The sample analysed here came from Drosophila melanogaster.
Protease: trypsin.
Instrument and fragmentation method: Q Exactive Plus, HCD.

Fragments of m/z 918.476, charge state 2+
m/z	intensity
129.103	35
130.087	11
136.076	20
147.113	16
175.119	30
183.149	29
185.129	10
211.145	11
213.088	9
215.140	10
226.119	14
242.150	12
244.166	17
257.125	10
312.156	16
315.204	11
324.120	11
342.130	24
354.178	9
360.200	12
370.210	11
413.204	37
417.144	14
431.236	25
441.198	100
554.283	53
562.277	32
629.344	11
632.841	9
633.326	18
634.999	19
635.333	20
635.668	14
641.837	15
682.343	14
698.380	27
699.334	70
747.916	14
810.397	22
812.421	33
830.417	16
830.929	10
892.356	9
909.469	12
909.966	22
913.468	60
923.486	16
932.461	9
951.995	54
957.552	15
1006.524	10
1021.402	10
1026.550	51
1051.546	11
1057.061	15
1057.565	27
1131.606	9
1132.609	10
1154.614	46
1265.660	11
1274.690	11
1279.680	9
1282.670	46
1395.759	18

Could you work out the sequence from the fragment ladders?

The precursor's neutral mass is 1834.937 Da, given m/z 918.476 and charge 2+.

The y-ion series, read from the C-terminus, with a start of 19.018 (water plus a proton):
y1 175.119: +156.101 = R
y3 360.200: +185.081 = a gap that fits A + N, or G + Q (order open)
y4 431.236: +71.036 = A
y5 562.277: +131.041 = M
y6 699.334: +137.057 = H
y7 812.421: +113.087 = L/I
y8 913.468: +101.047 = T
y9 1026.550: +113.082 = L/I
y10 1154.614: +128.064 = Q
y11 1282.670: +128.056 = Q
y12 1395.759: +113.089 = L/I
What remains between the final y ion and the whole peptide (MH+)? 440.19 = a stretch of undetermined residues

With a proton (1.007) as the starting point, the b ladder from the N-terminus reads:
b2 213.088: +212.081 = a gap that fits D + P (order open)
b3 342.130: +129.042 = E
b4 441.198: +99.068 = V
b5 554.283: +113.085 = L/I
b6 682.343: +128.060 = Q
b7 810.397: +128.054 = Q
b8 923.486: +113.089 = L/I

So far the sequence reads [gap 212.081]EVLQQLTLHMA[gap 185.081]R, with masses in place of the unread parts. I and L are not distinguished.

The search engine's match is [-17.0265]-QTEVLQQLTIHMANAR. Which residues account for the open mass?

The gap of 212.081 is [-17.0265]-QT, calculated 212.080.
The gap of 185.081 is NA, calculated 185.080.
Its calculated mass is 1834.936 Da, and the precursor gives 1834.937.

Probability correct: 99%
Peak identities: 441.198 -> b4 | 699.334 -> y6 | 913.468 -> y8 | 554.283 -> b5 | 1026.550 -> y9 | 1154.614 -> y10 | 1282.670 -> y11 | 413.204 -> a4 | 812.421 -> y7 | 562.277 -> y5 | 175.119 -> y1 | 698.380 -> y12++ | 431.236 -> y4 | 342.130 -> b3 | 909.966 -> p-NH3++ | 810.397 -> b7 | 633.326 -> y11-NH3++ | 1395.759 -> y12 | 923.486 -> b8 | 641.837 -> y11++ | 747.916 -> y13++ | 682.343 -> b6 | 242.150 -> LQ internal | 360.200 -> y3 | 909.469 -> p-H2O++ | 370.210 -> LQQ internal | 324.120 -> b3-H2O | 215.140 -> LT internal | 1006.524 -> b9-H2O | 257.125 -> QQ internal | 213.088 -> b2